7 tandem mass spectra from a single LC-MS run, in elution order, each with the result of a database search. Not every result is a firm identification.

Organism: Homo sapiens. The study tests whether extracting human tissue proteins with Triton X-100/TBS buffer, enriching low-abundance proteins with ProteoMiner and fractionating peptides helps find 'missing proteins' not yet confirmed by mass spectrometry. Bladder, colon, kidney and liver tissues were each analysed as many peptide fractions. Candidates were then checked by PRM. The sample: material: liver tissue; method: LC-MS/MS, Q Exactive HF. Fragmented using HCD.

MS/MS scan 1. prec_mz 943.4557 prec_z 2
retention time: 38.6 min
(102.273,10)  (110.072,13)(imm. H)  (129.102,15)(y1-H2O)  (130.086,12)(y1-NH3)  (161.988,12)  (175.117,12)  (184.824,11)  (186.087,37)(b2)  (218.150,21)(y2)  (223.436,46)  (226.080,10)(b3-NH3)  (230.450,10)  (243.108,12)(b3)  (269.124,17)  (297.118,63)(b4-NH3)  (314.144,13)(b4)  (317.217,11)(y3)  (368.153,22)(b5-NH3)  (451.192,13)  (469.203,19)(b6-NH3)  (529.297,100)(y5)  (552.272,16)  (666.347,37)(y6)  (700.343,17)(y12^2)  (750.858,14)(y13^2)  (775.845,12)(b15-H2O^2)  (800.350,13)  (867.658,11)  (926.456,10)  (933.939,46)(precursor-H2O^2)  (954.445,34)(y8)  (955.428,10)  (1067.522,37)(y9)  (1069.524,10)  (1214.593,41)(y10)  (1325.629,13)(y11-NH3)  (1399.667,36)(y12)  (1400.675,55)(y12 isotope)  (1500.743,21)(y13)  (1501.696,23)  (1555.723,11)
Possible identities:
* QGGAATGQFLC(+57.02)QHPDVAK at M+1, probability 0.90

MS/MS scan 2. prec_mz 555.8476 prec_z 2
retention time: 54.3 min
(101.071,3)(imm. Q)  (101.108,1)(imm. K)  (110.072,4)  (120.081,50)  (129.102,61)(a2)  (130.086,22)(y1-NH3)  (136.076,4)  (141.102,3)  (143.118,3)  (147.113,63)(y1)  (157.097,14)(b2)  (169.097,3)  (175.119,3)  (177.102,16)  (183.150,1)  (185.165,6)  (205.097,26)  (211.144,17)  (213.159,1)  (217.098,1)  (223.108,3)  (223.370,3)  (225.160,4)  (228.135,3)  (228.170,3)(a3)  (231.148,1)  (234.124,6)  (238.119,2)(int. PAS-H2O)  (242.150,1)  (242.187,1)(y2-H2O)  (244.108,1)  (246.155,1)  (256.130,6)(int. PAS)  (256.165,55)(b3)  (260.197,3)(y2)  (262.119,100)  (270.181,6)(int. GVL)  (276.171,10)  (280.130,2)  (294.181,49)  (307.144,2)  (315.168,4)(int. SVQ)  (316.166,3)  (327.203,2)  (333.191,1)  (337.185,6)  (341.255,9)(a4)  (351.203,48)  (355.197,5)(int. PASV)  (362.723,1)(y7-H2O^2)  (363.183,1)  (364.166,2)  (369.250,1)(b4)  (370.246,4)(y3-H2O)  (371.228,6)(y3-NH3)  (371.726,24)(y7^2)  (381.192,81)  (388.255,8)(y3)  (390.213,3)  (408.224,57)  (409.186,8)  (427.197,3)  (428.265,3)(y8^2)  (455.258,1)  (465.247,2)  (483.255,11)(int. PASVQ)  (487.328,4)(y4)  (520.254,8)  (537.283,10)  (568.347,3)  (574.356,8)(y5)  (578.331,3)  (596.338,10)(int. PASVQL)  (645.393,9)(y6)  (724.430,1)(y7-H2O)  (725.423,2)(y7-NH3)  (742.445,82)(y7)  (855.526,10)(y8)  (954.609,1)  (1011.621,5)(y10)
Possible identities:
* VGVLPASVQLK, probability 0.99

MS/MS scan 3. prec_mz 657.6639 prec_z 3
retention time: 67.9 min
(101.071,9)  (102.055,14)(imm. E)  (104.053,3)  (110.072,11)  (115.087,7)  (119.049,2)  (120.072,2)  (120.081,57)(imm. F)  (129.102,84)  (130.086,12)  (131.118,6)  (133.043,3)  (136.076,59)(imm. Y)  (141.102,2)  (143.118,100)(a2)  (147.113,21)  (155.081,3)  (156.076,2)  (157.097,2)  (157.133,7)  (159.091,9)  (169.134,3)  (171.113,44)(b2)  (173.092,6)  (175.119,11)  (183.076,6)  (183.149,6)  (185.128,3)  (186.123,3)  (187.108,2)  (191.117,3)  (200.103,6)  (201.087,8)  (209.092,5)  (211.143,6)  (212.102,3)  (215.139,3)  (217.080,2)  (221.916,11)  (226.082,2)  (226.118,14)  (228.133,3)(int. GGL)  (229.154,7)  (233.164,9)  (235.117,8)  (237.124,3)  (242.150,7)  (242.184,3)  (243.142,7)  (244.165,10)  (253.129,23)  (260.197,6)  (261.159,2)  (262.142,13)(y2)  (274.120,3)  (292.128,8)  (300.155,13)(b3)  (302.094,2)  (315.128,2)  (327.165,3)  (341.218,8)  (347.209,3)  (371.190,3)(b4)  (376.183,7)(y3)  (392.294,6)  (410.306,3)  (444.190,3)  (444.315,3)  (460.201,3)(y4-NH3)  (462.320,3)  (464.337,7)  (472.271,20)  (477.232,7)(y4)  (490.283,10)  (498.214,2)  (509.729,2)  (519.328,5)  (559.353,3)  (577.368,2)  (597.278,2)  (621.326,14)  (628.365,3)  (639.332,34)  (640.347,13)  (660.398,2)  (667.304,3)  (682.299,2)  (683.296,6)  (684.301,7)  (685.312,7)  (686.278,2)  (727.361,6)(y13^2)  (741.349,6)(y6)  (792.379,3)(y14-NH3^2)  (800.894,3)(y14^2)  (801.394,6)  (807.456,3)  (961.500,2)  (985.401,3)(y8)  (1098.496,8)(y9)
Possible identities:
* GLEAFGGLKLEDTYTNKD, probability 0.99

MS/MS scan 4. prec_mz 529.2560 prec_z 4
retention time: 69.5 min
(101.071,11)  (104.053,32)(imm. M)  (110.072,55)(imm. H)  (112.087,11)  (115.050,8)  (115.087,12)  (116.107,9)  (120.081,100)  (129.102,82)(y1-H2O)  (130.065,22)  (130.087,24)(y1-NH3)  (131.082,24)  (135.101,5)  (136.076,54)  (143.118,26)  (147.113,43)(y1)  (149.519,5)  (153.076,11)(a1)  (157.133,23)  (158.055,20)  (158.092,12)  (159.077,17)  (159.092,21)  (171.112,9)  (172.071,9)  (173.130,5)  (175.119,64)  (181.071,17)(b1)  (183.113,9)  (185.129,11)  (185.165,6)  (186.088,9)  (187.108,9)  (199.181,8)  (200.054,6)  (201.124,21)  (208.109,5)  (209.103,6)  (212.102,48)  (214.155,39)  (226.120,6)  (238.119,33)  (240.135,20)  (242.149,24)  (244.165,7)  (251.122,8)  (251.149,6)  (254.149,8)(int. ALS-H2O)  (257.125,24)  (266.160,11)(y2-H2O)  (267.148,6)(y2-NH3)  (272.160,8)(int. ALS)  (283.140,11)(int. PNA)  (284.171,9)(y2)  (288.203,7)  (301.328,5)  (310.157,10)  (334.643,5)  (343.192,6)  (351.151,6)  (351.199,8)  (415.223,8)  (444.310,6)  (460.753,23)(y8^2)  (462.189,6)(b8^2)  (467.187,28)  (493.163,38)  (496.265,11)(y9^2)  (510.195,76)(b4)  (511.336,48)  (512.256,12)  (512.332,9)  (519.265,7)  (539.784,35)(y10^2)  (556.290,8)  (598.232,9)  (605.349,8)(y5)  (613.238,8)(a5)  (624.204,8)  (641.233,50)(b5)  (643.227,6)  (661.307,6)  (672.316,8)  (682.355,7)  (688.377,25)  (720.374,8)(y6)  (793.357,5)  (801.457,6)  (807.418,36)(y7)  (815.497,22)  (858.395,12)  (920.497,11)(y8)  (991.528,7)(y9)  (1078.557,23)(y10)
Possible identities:
* (+43.01)-HVDDMPNALSALSDLHAHK, probability 0.99

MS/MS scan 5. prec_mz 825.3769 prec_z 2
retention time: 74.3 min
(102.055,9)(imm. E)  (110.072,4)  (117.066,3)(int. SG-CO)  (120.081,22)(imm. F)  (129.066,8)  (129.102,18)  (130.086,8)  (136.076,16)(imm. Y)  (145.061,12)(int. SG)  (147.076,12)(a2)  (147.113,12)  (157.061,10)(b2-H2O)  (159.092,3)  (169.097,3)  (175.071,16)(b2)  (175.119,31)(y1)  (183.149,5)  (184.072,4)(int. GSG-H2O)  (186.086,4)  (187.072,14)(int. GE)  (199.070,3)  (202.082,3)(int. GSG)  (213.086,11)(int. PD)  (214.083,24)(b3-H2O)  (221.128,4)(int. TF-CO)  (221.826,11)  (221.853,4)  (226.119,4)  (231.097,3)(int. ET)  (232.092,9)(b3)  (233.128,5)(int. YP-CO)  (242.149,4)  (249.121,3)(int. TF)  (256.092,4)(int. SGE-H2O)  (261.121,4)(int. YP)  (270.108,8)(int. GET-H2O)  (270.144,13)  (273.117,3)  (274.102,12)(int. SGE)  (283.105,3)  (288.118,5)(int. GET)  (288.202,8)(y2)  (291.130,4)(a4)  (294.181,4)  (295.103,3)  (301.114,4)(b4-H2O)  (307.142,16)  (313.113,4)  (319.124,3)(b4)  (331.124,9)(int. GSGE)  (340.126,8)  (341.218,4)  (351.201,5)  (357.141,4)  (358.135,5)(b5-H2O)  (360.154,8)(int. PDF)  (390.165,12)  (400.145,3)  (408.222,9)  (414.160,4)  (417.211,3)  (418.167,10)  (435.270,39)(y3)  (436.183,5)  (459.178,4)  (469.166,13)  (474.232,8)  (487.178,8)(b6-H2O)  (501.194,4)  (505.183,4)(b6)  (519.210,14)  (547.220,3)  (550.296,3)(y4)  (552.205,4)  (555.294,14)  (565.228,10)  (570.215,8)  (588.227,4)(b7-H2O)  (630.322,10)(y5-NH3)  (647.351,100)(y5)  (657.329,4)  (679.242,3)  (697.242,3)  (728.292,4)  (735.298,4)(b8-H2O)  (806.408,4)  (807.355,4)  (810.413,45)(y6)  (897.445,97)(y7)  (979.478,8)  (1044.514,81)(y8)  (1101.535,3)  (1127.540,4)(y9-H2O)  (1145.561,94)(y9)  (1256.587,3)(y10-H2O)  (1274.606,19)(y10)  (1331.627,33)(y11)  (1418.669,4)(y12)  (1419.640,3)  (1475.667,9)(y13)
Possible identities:
* SSGSGETFSYPDFLR, probability 0.99

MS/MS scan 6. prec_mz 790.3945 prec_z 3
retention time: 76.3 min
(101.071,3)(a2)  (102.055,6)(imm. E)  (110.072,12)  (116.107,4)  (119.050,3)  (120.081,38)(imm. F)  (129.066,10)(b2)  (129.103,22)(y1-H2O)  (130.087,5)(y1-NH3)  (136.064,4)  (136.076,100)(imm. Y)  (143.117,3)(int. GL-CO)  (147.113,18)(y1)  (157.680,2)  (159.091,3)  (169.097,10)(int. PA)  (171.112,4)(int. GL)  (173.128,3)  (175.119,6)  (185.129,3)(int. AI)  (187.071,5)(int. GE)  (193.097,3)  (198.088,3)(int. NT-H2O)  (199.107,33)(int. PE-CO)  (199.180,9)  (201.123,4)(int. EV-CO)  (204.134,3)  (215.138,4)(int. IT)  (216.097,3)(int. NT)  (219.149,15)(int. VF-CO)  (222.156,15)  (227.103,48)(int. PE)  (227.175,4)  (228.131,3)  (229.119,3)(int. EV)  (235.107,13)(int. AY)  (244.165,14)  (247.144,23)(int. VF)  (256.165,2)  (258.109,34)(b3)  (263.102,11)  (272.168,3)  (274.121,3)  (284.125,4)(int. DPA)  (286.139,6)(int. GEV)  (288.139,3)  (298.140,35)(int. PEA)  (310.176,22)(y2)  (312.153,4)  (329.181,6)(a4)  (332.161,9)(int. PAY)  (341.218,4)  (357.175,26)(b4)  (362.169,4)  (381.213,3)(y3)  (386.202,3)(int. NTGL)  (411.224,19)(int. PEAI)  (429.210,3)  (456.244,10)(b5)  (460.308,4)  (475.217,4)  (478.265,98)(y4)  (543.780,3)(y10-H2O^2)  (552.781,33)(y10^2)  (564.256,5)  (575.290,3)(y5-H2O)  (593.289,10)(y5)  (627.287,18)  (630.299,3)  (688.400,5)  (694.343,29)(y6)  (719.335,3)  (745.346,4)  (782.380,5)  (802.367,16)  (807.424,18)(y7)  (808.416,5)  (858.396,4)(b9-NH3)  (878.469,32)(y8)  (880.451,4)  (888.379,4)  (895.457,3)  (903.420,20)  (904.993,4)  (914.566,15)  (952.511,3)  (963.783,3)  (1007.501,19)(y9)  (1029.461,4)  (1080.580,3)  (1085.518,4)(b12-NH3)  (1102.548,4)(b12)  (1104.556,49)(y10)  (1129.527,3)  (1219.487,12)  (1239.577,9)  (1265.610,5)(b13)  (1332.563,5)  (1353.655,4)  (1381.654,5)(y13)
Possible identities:
* AGEVVFNTGLGGYPEAITDPAYK, probability 0.99

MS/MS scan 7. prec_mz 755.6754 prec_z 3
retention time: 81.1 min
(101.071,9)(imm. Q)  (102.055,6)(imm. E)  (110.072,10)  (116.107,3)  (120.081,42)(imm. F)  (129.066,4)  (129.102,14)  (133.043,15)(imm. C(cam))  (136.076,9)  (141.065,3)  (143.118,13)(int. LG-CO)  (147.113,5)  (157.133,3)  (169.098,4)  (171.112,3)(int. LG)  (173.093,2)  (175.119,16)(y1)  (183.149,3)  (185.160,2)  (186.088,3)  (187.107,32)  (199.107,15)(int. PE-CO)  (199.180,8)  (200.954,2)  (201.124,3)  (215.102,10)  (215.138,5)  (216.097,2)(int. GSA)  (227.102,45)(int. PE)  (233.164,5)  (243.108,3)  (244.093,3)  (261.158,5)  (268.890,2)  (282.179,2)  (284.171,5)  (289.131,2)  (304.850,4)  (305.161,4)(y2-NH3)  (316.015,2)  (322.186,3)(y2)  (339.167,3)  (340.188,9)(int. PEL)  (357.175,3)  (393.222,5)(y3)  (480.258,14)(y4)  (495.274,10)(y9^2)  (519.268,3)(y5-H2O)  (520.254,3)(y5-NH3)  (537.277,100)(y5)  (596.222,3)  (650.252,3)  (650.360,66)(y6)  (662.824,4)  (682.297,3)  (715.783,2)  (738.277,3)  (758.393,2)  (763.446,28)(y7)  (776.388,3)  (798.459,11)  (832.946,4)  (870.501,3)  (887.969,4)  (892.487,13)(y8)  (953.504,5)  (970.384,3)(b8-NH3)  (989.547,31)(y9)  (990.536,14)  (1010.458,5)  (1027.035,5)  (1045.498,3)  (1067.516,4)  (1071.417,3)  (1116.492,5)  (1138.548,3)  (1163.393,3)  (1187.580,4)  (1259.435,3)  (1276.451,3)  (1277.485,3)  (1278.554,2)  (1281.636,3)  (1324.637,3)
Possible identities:
* (+43.01)-NQIAN(+0.98)ELC(+57.02)EC(+57.02)PELLGSAFR, probability 0.40
* (+43.01)-NQ(+0.98)IANELC(+57.02)EC(+57.02)PELLGSAFR, probability 0.30
* (+43.01)-N(+0.98)QIANELC(+57.02)EC(+57.02)PELLGSAFR, probability 0.20